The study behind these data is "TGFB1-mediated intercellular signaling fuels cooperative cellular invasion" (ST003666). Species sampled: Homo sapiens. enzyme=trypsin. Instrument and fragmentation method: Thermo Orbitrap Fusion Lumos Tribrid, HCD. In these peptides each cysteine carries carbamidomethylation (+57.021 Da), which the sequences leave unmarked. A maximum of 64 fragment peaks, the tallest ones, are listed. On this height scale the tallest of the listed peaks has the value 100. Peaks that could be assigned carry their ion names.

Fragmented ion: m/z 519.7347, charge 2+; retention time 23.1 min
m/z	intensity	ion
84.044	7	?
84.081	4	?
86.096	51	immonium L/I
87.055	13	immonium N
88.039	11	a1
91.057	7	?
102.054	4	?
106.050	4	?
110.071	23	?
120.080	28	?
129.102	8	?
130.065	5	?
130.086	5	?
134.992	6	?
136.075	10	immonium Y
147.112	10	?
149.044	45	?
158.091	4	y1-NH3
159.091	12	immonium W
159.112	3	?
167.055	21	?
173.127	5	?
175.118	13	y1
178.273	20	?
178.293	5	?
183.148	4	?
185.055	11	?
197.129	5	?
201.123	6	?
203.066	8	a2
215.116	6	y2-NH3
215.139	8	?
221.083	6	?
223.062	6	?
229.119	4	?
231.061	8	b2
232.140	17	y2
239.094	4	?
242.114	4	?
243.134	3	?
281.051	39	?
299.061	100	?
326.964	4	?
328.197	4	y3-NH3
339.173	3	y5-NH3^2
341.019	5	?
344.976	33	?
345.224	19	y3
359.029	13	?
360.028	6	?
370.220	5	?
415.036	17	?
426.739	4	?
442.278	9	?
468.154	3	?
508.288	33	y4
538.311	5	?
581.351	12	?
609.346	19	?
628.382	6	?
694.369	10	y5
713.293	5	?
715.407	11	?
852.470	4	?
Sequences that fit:
1) DDNWYLGR	near certain, 99%
Modified residues: none
Calculated mass: 1037.4567 Da
Backbone bonds with an ion: 6 of 7
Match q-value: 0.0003
Source protein: Nectin-2 (NECTIN2, Q92692)
Protein positions: 269-276
Peptide ends: one end was not made by the enzyme
Residues the ladder does not order: none